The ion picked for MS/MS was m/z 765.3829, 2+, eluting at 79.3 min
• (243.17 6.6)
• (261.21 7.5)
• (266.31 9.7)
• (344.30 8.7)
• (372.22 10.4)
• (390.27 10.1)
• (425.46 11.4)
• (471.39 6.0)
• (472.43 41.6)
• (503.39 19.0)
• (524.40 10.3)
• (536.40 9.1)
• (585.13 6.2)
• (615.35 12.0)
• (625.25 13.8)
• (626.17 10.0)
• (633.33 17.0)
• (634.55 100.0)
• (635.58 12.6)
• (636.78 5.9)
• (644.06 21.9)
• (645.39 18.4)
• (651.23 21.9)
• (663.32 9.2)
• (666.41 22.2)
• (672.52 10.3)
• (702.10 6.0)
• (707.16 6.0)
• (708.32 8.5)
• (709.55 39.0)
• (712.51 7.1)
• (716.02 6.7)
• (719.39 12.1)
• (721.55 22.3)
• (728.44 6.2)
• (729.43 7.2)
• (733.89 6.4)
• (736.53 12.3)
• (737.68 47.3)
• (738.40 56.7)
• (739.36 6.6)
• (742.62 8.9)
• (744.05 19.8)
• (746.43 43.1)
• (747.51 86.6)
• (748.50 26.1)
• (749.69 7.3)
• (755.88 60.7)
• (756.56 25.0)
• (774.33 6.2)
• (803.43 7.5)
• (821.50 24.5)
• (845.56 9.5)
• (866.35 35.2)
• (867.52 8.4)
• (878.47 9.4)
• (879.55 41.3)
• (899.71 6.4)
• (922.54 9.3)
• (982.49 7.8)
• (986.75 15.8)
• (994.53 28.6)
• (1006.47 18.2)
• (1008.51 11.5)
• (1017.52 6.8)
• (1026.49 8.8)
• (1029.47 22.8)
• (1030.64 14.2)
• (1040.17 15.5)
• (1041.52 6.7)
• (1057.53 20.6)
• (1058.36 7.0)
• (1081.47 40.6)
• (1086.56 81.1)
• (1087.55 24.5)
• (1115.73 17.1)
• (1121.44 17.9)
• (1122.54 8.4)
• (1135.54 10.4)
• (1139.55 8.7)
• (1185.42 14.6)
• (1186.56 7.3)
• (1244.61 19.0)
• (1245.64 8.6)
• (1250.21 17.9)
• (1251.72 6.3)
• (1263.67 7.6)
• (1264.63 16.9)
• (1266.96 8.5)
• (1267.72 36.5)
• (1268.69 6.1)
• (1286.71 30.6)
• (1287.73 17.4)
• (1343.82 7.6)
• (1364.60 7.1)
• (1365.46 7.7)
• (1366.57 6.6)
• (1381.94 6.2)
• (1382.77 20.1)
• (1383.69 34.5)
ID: VYWSDIGGQEELK(+6) [confident, 99%]
PTMs: a heavy SILAC label on K13; Monoisotopic mass: 1528.7505 Da; Error: +0.5 ppm; Share of listed intensity explained: 31%; Cleavages seen: 10 of 12; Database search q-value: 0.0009; Protein match: ATPase family gene 2 protein (AFG2, P32794); Position in protein: 513-525; Protein's organism: Saccharomyces cerevisiae; Precursor neutral mass: 1528.751 Da
What each peak is: y2 at 266.31, y4 at 524.40, b4 at 536.40, b5-H2O at 633.33, y11²⁺ at 634.55, b5 at 651.23, y6 at 709.55, y12²⁺ at 716.02, b6-H2O at 746.43, p-H2O²⁺ at 755.88, b7-H2O at 803.43, b7 at 821.50, b8 at 878.47, y8 at 879.55, y9 at 994.53, b9 at 1006.47, y10 at 1081.47, b10 at 1135.54, b11 at 1264.63, y11 at 1267.72, y11+i at 1268.69

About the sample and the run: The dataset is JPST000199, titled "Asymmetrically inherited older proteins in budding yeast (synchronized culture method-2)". Sampled organism(s): Saccharomyces cerevisiae. Recorded for this sample: run type: fraction series; material: mother cells; time: one synchronized cell cycle from virgin G1 cells; fraction: 3. Peptides were produced with trypsin as the protease. For these measurements the instrument was LTQ Orbitrap. Expect fragment mass errors of up to 0.5 m/z.